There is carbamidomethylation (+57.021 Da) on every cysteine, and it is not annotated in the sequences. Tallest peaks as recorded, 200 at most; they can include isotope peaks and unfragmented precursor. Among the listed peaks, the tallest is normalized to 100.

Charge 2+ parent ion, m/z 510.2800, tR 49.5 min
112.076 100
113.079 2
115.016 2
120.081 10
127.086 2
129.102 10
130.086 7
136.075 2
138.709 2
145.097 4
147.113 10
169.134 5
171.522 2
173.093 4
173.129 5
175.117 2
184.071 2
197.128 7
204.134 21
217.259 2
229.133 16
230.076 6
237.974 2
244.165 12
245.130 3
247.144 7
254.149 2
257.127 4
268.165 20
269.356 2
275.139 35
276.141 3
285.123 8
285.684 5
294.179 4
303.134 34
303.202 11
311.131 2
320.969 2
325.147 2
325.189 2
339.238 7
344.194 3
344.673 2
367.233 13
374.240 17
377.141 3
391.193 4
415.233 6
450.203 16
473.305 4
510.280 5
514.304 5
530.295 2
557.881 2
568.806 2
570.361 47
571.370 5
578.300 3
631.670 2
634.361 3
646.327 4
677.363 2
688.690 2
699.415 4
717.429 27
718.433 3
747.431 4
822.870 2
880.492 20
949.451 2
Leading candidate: [Acetyl]-PYFPVAVGK
Probability correct: 99%
Calculated monoisotopic mass: 1018.5488 Da; Precursor mass error: -3.3 ppm; Intensity explained: 76%
Ions assigned: a1 = 112.076; y6 = 570.361; a2 = 275.139; b2 = 303.134; y7 = 717.429; y2 = 204.134; int PVA = 268.165; y8 = 880.492; y4 = 374.240; b3 = 450.203; int PVAV = 367.233; y3 = 303.202; y1 = 147.113; y1-H2O = 129.102; F immonium = 120.081; b2-H2O = 285.123; y1-NH3 = 130.086; int PV = 197.128; int FPVA = 415.233; y6 2+ = 285.684; precursor 2+ = 510.280; int PV-CO = 169.134; b5 = 646.327; y5 = 473.305; a2 iso1 = 276.141; int FP = 245.130; y7 iso1 = 718.433; int FPV = 344.194; Y immonium = 136.075; a1 iso1 = 113.079

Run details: The sample is from Homo sapiens. Proteolytic enzyme: trypsin. Fragmentation technique: HCD.